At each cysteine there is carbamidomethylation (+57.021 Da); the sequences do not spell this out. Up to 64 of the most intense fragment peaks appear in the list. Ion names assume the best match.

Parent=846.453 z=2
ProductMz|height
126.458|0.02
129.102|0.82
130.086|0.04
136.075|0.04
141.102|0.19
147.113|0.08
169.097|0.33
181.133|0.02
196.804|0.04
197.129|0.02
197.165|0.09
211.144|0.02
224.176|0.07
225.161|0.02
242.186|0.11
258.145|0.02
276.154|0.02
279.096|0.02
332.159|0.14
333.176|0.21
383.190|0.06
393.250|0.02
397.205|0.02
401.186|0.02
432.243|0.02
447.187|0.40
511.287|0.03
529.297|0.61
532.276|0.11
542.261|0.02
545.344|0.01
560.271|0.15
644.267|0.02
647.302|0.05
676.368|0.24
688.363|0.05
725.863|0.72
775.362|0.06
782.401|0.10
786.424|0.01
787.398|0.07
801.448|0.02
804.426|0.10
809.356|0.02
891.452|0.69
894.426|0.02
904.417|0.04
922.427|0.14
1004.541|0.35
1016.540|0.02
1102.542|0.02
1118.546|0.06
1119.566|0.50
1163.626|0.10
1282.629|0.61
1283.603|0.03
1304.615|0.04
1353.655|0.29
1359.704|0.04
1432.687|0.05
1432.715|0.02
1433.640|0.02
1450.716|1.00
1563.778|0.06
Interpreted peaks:
* 129.102 = y1-H2O
* 130.086 = y1-NH3
* 136.075 = imm. Y
* 141.102 = PA-CO internal
* 147.113 = y1
* 169.097 = PA internal
* 197.129 = PV internal
* 211.144 = LP internal
* 224.176 = b2-H2O
* 225.161 = b2-NH3
* 242.186 = b2
* 258.145 = y2-H2O
* 276.154 = y2
* 279.096 = YD internal
* 332.159 = PAY internal
* 333.176 = y3
* 383.190 = PVGE internal
* 393.250 = b4-NH3
* 432.243 = y4
* 447.187 = PAYD internal
* 511.287 = y5-H2O
* 529.297 = y5
* 560.271 = PAYDI internal
* 647.302 = PAYDIS internal
* 676.368 = y6
* 688.363 = b6
* 725.863 = y13++
* 782.401 = y14++
* 786.424 = y7-H2O
* 787.398 = y7-NH3
* 801.448 = b7
* 804.426 = y7
* 891.452 = y8
* 1004.541 = y9
* 1016.540 = b9
* 1102.542 = y10-NH3
* 1119.566 = y10
* 1282.629 = y11
* 1353.655 = y12
* 1432.715 = y13-H2O
* 1450.716 = y13
Possible peptides:
- KLPAYDISQFPVGEK - 99%
Modified residues: none
Source protein: Rieske domain-containing protein (SMACR_07575, A0A8S8ZZE5)
Measured neutral mass: 1690.891 Da

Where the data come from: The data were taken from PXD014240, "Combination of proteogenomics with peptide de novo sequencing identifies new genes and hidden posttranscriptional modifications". Species sampled: Sordaria macrospora. The sample: strain: R19027 (wild type); genotype: wild type; genome: PRJNA391581; material: mycelium; time: 7 days; medium: BMM liquid medium; method: trypsin digestion, pH 8. The protein sample was treated with trypsin for digestion.